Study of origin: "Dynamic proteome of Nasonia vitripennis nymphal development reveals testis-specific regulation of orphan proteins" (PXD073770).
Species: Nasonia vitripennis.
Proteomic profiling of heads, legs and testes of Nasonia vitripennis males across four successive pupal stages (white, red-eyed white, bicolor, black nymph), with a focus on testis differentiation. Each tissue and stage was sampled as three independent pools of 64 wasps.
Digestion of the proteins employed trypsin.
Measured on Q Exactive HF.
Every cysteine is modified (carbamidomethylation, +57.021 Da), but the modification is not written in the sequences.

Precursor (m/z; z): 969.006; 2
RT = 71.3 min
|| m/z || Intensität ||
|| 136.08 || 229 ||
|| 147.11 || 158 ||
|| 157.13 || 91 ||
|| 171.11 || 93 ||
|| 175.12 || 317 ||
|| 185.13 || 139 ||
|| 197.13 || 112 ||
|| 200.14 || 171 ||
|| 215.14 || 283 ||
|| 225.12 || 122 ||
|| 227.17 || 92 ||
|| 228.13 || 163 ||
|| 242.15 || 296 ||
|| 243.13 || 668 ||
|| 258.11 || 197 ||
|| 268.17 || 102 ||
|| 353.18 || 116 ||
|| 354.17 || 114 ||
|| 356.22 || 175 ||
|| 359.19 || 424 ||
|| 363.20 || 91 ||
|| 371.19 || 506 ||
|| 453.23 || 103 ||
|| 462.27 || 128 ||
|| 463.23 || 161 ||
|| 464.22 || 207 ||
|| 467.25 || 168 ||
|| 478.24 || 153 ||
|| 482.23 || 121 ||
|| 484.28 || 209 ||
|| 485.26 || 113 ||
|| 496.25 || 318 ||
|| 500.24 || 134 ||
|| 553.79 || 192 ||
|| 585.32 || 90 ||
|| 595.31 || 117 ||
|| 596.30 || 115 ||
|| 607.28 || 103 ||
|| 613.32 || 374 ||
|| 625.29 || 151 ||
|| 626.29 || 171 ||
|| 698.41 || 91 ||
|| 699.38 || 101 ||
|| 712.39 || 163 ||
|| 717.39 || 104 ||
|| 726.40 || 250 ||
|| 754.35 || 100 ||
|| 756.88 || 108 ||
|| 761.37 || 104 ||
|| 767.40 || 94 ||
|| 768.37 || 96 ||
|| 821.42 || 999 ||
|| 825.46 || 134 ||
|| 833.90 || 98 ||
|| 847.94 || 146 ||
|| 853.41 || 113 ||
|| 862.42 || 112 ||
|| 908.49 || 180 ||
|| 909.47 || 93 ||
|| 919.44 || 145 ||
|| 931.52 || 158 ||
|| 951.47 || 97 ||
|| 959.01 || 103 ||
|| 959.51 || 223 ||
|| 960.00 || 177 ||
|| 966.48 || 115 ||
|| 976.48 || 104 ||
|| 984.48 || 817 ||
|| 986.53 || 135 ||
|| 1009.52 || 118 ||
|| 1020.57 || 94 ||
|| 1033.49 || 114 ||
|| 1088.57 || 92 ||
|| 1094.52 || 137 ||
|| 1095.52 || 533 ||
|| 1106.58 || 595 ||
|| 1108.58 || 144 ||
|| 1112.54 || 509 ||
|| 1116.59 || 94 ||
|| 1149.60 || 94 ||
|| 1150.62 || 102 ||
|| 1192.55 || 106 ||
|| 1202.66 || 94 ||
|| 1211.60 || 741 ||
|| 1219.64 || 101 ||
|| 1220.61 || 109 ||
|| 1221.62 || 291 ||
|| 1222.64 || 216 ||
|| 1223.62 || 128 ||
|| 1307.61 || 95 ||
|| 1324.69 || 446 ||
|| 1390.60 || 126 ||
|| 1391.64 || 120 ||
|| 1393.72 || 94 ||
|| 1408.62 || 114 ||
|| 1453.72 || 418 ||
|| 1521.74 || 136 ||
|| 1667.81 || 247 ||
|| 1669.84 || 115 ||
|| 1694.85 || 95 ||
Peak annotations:
| m/z | ion |
|---|---|
| 147.11 | y(1)+ |
| 359.19 | y(3)+ |
| 496.25 | y(4)+ |
| 625.29 | y(5)+ |
| 821.42 | y(7)+ |
| 984.48 | y(8)+ |
| 1112.54 | y(9)+ |
| 1211.60 | y(10)+ |
| 1324.69 | y(11)+ |
| 1453.72 | y(12)+ |
| 1694.85 | y(14)+ |
| 847.94 | y(14)++ |
| 243.13 | b(2)+ |
| 356.22 | b(3)+ |
| 484.28 | b(4)+ |
| 613.32 | b(5)+ |
| 726.40 | b(6)+ |
| 825.46 | b(7)+ |
| 1116.59 | b(9)+ |
| 478.24 | y(4)-H2O+ |
| 607.28 | y(5)-H2O+ |
| 966.48 | y(8)-H2O+ |
| 1094.52 | y(9)-H2O+ |
| 1095.52 | y(9)-NH3+ |
| 225.12 | b(2)-H2O+ |
| 467.25 | b(4)-NH3+ |
| 595.31 | b(5)-H2O+ |
| 596.30 | b(5)-NH3+ |
| 215.14 | a(2)+ |
| 585.32 | a(5)+ |
| 698.41 | a(6)+ |
| 960.00 | parent-H2O++ |
| 197.13 | int. PV |
| 200.14 | int. VQ-CO |
| 228.13 | int. VQ |
| 242.15 | int. LQ |
| 258.11 | int. QE |
| 353.18 | int. ELQ-H2O |
| 371.19 | int. ELQ |
| 500.24 | int. ELQE |
| 136.08 | immonium Y |
ID: LELQELVQYPVEHPDK
ID confidence: near certain, 99%
Monoisotopic mass: 1935.9942 Da
Intensity explained: 58%
Bonds covered: 12 of 15
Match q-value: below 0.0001
From protein: vesicle-fusing ATPase (A0A7M7G6V3)